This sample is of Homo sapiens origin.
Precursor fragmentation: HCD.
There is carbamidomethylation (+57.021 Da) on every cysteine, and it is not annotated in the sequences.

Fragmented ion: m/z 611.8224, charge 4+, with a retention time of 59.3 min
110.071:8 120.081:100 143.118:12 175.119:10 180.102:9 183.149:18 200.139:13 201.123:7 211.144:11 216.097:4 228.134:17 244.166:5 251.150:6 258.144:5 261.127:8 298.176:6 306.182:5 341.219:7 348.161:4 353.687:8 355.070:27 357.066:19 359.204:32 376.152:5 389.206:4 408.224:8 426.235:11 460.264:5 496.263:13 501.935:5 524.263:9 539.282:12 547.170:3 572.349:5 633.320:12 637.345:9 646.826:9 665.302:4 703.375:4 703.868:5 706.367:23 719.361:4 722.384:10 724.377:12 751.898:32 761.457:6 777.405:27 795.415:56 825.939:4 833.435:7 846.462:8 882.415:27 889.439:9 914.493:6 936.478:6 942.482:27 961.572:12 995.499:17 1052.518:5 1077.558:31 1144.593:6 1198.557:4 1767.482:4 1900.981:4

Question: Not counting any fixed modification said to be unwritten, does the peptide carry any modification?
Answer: Negative.

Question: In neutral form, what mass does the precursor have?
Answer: Applying (m/z − 1.00728) × 4 yields 2443.260 Da.

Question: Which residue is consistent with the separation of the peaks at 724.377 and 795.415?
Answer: The spacing comes out at 71.038. That corresponds to alanine (A), residue mass 71.037.

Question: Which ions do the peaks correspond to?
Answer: 175.119 y1, 359.204 y3, 496.263 y4, 633.320 y5, 833.435 y7, 1077.558 y9, 539.282 y9^2, 646.826 y11^2, 703.375 y12^2, 751.898 y13^2, 251.150 b2, 524.263 b4, 637.345 b5, 724.377 b6, 795.415 b7, 942.482 b8, 706.367 b6-H2O, 353.687 b6-H2O^2, 777.405 b7-H2O, 389.206 b7-H2O^2, 914.493 a8, 183.149 int(PL-CO), 201.123 int(LS), 211.144 int(PL), 216.097 int(SQ), 298.176 int(PLS), 426.235 int(PLSQ), 719.361 int(PFSLHH), 110.071 imm H, 120.081 imm F

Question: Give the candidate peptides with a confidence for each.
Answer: HLSWLSAFPLSQPFSLHHPSR (firm, 99%)

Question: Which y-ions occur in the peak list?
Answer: y1, y3, y4, y5, y7, y9, y11, y12 and y13.

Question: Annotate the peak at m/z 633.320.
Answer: m/z 633.320 is labelled y5, which refers to the last 5 residues (HHPSR), charge 1+.

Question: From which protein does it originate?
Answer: Cell cycle and apoptosis regulator protein 2 (CCAR2, Q8N163), residues 260 to 280.

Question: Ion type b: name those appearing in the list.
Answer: b2, b4, b5, b6, b7 and b8.